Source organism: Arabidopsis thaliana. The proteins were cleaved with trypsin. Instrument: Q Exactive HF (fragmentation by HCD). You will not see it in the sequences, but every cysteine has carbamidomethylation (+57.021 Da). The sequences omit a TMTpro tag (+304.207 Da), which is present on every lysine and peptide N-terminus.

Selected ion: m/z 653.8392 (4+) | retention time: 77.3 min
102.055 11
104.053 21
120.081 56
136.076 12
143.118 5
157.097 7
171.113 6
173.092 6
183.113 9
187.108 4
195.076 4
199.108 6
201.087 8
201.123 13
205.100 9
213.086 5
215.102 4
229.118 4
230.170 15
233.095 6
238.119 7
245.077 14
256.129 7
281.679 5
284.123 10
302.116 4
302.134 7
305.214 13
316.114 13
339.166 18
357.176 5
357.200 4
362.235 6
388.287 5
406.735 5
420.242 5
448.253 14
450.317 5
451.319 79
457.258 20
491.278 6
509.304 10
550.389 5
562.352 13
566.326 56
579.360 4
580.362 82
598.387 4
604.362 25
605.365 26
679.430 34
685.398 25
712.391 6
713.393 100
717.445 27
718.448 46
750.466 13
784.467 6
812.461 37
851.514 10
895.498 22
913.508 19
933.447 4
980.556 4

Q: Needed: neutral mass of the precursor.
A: Result 2611.328 Da; calc: (m/z − 1.00728) × 4.

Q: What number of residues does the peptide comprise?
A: Its length is 19 residues.

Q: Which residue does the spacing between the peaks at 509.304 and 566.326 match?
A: The two peaks differ by 57.022; this matches glycine (G), residue mass 57.021.

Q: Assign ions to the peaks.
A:
ion	m/z
y1 +K	451.319
y2 +E	580.362
y3 +V	679.430
y4 +A	750.466
y5 +T	851.514
y6 +E	980.556
b1 +G	362.235
b2 +F	509.304
b3 +G	566.326
b4 +F	713.393
b5 +V	812.461
b6 +T	913.508
y2-H2O	562.352
y2-H2O^2	281.679
b6-H2O	895.498
a4	685.398
a5	784.467
AV-CO internal	143.118
AV internal	171.113
TA internal	173.092
VT-H2O internal	183.113
SV internal	187.108
EA internal	201.087
VT internal	201.123
TM-CO internal	205.100
VD internal	215.102
VE internal	229.118
TM internal	233.095
DE internal	245.077
SVD-H2O internal	284.123
SVD internal	302.134
DEA internal	316.114
E immonium	102.055
M immonium	104.053
F immonium	120.081
cleaved tag	305.214

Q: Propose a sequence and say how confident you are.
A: GFGFVTMSSVDEAETAVEK
Assignment confidence: 0.99